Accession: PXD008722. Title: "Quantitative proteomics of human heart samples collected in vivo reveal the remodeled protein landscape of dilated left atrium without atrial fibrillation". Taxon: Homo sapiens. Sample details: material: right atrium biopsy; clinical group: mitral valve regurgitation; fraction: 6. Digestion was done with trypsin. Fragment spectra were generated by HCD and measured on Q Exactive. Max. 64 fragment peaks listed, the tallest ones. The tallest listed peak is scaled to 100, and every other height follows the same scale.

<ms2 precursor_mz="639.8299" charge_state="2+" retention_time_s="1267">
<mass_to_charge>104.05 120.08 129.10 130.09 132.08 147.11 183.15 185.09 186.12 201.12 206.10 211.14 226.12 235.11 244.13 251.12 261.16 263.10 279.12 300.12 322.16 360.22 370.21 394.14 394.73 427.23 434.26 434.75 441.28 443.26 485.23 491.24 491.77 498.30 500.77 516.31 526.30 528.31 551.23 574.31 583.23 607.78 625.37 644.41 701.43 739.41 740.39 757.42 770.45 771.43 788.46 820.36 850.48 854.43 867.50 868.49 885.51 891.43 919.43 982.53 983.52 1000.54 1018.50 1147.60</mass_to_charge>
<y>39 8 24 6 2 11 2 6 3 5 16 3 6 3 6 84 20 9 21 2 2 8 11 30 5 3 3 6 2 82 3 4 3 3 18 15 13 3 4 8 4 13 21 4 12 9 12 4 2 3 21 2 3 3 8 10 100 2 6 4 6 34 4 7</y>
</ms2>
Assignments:
m/z 147.11: y1 +K
m/z 261.16: y2 +N
m/z 360.22: y3 +V
m/z 516.31: y5 +GV
m/z 644.41: y6 +K
m/z 701.43: y7 +G
m/z 788.46: y8 +S
m/z 394.73: y8^2
m/z 885.51: y9 +P
m/z 443.26: y9^2
m/z 1000.54: y10 +D
m/z 500.77: y10^2
m/z 1147.60: y11 +F
m/z 574.31: y11^2
m/z 279.12: b2 +MF
m/z 394.14: b3 +D
m/z 820.36: b8
m/z 919.43: b9 +V
m/z 1018.50: b10 +V
m/z 129.10: y1-18
m/z 130.09: y1-17
m/z 244.13: y2-17
m/z 441.28: y4-18
m/z 770.45: y8-18
m/z 771.43: y8-17
m/z 867.50: y9-18
m/z 868.49: y9-17
m/z 434.26: y9-18^2
m/z 434.75: y9-17^2
m/z 982.53: y10-18
m/z 983.52: y10-17
m/z 491.77: y10-18^2
m/z 251.12: a2
m/z 891.43: a9
m/z 185.09: internal PS
m/z 186.12: internal GK
m/z 235.11: internal FD-28
m/z 263.10: internal FD
m/z 300.12: internal DPS
m/z 370.21: internal PSGK
m/z 427.23: internal PSGKG
m/z 526.30: internal PSGKGV
m/z 104.05: immonium M
m/z 120.08: immonium F
Best candidate: MFDPSGKGVVNK
Certainty: almost certain
PTMs: none; Formula: C56H91N15O17S; Calculated mass: 1277.6438 Da; Matched intensity: 85%; Backbone bonds with an ion: 11 of 11; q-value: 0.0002; Taxon: Homo sapiens; Precursor neutral mass: 1277.645 Da